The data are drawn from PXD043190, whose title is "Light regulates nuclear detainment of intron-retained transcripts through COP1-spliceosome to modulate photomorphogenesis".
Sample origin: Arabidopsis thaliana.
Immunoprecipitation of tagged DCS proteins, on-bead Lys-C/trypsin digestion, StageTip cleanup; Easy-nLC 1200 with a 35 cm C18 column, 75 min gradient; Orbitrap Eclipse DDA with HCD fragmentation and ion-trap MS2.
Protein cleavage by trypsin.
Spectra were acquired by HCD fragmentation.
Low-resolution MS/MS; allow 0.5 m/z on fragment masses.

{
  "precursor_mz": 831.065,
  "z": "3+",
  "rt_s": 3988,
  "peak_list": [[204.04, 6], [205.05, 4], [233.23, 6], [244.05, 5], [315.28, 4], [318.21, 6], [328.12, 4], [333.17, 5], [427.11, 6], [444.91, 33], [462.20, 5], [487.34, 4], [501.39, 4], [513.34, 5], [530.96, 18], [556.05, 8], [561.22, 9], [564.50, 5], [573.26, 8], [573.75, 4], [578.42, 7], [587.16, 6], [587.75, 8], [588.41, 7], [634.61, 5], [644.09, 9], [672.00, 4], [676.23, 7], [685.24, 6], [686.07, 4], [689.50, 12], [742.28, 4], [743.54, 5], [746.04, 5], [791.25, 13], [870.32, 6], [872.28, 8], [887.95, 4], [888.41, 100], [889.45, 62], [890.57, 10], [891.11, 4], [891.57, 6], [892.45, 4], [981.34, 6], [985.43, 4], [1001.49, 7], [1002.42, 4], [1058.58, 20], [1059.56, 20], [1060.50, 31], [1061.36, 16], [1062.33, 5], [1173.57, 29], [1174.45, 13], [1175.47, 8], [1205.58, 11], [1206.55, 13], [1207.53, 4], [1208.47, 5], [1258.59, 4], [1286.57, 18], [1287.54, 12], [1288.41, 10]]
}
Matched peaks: 204.04 -> y2 +GK | 333.17 -> y3 +E | 462.20 -> y4 +E | 561.22 -> y5 +V | 676.23 -> y6 +D | 791.25 -> y7 +D | 888.41 -> y8 +P | 444.91 -> y8^2+ | 1001.49 -> y9 +L | 501.39 -> y9^2+ | 1058.58 -> y10 +G | 1205.58 -> y11 +F | 318.21 -> b3 +STE | 1060.50 -> b9 | 530.96 -> b9^2+ | 1173.57 -> b10 +L | 1286.57 -> b11 +L | 644.09 -> b11^2+ | 746.04 -> b13^2+ +FG | 315.28 -> y3-H2O | 870.32 -> y8-H2O | 889.45 -> y8 13C | 1002.42 -> y9 13C | 1061.36 -> b9 13C | 1174.45 -> b10 13C | 1287.54 -> b11 13C
Candidates:
#1 STEDVERNELLFGLPDDVEEGK: 99%
Modifications: none
Molecular formula: C106H167N27O42
Monoisotopic mass: 2490.1762 Da
Matched intensity: 65%
Precursor neutral mass: 2490.173 Da
Residues the ladder does not order: S1-E3, D4-E9, G21-K22